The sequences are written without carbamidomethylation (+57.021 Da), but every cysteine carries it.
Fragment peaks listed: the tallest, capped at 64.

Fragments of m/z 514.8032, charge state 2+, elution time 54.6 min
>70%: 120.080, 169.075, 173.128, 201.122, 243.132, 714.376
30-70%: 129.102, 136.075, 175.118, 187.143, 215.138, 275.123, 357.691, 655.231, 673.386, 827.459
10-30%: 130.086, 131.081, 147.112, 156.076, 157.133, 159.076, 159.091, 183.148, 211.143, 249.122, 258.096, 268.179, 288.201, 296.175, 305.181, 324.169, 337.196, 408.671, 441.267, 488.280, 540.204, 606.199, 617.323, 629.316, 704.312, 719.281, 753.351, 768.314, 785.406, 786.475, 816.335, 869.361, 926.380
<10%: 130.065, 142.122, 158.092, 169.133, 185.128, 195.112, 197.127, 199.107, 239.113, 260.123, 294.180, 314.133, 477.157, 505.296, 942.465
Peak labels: y1 +K at 147.112; y3 +TG at 305.181; y5 +TV at 505.296; y7 +PA at 673.386; y7 2+ at 337.196; y8 +L at 786.475; b2 +IE at 243.132; y1-H2O at 129.102; y1-NH3 at 130.086; a2 at 215.138
Best candidate: IELPATVTGK
Chance of being right: 99%
PTMs: none | Formula: C46H81N11O15 | Calculated mass: 1027.5914 Da | Backbone bonds with an ion: 5 of 9 | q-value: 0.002 | Source protein: Titin (Ttn, A2ASS6) | Protein positions: 15497-15506 | Taxon: Mus musculus | Observed mass: 1027.592 Da | Residues whose order the peaks leave open: I1-E2, P4-A5, T6-V7, T8-G9

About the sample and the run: Sample from Mus musculus. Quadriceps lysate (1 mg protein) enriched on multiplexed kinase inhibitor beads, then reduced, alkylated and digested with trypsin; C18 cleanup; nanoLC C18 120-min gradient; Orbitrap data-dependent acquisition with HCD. Recorded for this sample: strain: C57BL/6J; material: quadriceps muscle; extract: multiplexed kinase inhibitor bead enrichment. Enzyme used for proteolysis: trypsin. The spectra come from Q Exactive HF, and fragmentation was by HCD.